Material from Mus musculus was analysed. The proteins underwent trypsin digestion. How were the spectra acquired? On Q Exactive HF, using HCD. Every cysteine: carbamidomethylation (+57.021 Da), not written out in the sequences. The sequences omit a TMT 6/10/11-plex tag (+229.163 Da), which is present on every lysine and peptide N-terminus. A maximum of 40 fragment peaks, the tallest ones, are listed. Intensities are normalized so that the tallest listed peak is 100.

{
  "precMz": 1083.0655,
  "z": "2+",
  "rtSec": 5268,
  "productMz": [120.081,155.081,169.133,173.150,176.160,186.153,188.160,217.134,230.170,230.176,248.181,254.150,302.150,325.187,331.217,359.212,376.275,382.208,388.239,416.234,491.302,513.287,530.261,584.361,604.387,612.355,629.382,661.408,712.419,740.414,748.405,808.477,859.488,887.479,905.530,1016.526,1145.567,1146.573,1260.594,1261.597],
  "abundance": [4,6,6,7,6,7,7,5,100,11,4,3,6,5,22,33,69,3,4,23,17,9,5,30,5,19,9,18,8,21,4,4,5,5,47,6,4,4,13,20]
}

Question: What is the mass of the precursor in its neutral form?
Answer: First m/z − 1.00728, then × 2: 2164.116 Da.

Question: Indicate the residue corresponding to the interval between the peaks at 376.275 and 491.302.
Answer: Observed 115.027, residue mass 115.027, matched to aspartate (D).

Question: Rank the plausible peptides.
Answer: EGPVQFEEDPFGLDK - 99%

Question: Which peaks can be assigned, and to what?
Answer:
imm F: 120.081
internal GP: 155.081
cleaved tag: 230.170
internal GPV: 254.150
internal PFG: 302.150
internal PVQ: 325.187
a(1): 331.217
b(1): 359.212
y(1): 376.275
internal GPVQ: 382.208
a(2): 388.239
b(2): 416.234
y(2): 491.302
b(3): 513.287
internal PFGLD: 530.261
a(4): 584.361
y(3): 604.387
b(4): 612.355
y(4): 661.408
a(5): 712.419
b(5): 740.414
y(5): 808.477
a(6): 859.488
b(6): 887.479
y(6): 905.530
b(7): 1016.526
b(8): 1145.567
b(8) isotope: 1146.573
b(9): 1260.594

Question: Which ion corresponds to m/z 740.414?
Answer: For m/z 740.414, the assignment is b(5): the first 5 residues (EGPVQ), charge 1+.

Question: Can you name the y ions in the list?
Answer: y1, y2, y3, y4, y5 and y6.